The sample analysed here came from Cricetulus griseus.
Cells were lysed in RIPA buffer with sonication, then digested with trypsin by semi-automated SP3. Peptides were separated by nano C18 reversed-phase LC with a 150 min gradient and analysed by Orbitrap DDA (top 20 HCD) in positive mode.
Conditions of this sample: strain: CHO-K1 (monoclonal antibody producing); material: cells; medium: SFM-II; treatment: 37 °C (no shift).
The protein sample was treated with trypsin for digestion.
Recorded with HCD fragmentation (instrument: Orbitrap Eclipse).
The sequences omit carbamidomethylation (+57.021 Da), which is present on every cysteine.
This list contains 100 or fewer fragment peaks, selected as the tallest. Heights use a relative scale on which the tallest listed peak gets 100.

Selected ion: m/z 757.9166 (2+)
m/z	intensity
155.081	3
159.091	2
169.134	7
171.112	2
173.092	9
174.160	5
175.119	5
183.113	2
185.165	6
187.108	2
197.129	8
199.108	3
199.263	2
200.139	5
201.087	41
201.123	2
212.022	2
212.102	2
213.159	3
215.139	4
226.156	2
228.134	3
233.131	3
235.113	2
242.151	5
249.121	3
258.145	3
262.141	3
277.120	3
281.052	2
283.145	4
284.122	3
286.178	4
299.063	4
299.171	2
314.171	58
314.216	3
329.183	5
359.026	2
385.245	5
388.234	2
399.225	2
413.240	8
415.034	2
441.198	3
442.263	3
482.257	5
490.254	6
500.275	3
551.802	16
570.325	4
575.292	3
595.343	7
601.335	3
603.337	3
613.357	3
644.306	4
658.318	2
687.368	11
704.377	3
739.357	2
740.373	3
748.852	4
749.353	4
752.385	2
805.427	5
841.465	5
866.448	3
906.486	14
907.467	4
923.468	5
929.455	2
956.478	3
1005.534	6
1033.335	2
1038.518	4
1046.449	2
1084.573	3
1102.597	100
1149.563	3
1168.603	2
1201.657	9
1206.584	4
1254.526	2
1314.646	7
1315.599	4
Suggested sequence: AEIVPVTTTILDDK (confidence 99%)
Modifications: none
Chemical formula: C67H115N15O24
Theoretical neutral mass: 1513.8239 Da
Mass error: -3.5 ppm
Share of listed intensity explained: 66%
Residues whose order the peaks leave open: A1-E2, L11-D12, D13-K14
Ion assignments:
mz,ion
169.13,VP-CO internal
173.09,a2
183.11,VT-H2O internal
185.17,IV-CO internal
197.13,VP internal
201.09,b2
201.12,VT internal
213.16,IV internal
215.14,TI internal
262.14,y2
286.18,a3
314.17,b3
385.25,a4
399.23,PVTT internal
413.24,b4
490.25,y4
500.28,PVTTT internal
551.80,y10^2
601.34,y11^2
603.34,y5
613.36,PVTTTI internal
687.37,y6-NH3
704.38,y6
805.43,y7
906.49,y8
1005.53,y9
1084.57,y10-H2O
1102.60,y10
1201.66,y11